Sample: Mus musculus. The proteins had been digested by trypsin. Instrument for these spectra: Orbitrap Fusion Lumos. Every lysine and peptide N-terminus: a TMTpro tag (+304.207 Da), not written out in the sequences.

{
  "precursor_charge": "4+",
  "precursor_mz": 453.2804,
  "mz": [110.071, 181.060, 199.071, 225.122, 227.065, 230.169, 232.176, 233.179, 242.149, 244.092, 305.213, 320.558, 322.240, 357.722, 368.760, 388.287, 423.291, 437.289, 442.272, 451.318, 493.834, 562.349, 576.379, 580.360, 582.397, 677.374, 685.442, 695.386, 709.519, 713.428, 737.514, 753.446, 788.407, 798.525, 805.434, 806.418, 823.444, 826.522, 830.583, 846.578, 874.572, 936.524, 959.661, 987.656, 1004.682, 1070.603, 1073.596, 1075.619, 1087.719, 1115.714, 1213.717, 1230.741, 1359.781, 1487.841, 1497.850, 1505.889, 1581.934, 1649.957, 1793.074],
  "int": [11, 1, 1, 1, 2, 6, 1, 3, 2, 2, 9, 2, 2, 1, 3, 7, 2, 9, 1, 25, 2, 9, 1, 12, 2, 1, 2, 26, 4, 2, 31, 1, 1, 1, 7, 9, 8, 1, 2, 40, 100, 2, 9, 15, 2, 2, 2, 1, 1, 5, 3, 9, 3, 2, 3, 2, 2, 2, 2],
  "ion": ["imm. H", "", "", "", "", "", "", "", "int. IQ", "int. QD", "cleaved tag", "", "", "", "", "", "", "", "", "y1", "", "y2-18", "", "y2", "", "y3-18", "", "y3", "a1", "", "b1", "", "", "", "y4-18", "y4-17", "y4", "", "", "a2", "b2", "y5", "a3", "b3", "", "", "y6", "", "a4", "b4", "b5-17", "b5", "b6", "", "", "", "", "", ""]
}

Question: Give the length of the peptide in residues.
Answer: Its length is 7 residues.

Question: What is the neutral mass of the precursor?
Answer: 1809.092 Da; that is (m/z − 1.00728) times 4.

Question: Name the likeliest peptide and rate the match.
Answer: KHIQDEK
Assignment confidence: high
Runners-up: -

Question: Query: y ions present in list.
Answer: y1, y2, y3, y4, y5 and y6.

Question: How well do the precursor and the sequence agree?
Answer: The computed m/z is 453.2805; the error is therefore -0.3 ppm.

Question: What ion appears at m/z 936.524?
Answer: You are looking at y5 at m/z 936.524, which corresponds to the last 5 residues (IQDEK), charge 1+.

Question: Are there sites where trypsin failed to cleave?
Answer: Missed after K1; count 1.